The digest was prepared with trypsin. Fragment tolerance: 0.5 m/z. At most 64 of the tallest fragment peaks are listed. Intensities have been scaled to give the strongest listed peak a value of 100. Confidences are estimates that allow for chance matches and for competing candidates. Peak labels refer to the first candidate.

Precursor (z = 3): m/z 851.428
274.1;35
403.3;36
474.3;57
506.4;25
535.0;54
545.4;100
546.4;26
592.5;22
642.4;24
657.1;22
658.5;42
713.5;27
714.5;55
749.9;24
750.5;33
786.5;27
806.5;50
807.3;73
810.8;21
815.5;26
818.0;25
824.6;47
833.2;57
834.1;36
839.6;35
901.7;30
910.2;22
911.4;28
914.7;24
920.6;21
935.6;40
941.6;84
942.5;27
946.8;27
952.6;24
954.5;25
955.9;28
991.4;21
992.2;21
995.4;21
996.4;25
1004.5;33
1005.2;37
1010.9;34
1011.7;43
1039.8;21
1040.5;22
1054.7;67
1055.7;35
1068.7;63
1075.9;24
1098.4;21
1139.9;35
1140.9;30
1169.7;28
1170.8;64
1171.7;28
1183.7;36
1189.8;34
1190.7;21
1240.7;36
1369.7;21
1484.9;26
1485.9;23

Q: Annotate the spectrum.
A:
m/z 274.1: y2
m/z 403.3: y3
m/z 474.3: y4
m/z 545.4: y5
m/z 658.5: y6
m/z 786.5: y7
m/z 914.7: y8
m/z 1011.7: y9
m/z 506.4: y9²⁺
m/z 1068.7: y10
m/z 535.0: y10²⁺
m/z 1183.7: y11
m/z 592.5: y11²⁺
m/z 657.1: y12²⁺
m/z 749.9: y14²⁺
m/z 806.5: y15²⁺
m/z 920.6: y17²⁺
m/z 955.9: y18²⁺
m/z 991.4: y19²⁺
m/z 1170.8: y23²⁺
m/z 642.4: b7
m/z 713.5: b8
m/z 941.6: b10
m/z 1054.7: b11
m/z 1169.7: b12
m/z 1240.7: b13
m/z 1369.7: b14
m/z 1484.9: b15
m/z 1004.5: b20²⁺
m/z 1075.9: b22²⁺
m/z 1139.9: b23²⁺
m/z 1189.8: b24²⁺
m/z 546.4: y5 13C
m/z 942.5: b10 13C
m/z 1055.7: b11 13C
m/z 1485.9: b15 13C

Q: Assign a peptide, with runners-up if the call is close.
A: IVSAAEAAEVLDAEDGPQQIAAEVR (prob. 99%)

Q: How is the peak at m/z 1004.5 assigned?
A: Identity of m/z 1004.5: b20²⁺ - the first 20 residues (IVSAAEAAEVLDAEDGPQQI), charge 2+.

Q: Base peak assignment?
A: That's y5 at m/z 545.4, in other words the last 5 residues (AAEVR), charge 1+.

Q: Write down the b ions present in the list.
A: b7, b8, b10, b11, b12, b13, b14, b15, b20, b22, b23 and b24.

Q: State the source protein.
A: Uncharacterized protein (CHLRE_16g663350v5, A0A2K3CTN7), residues 561 to 585.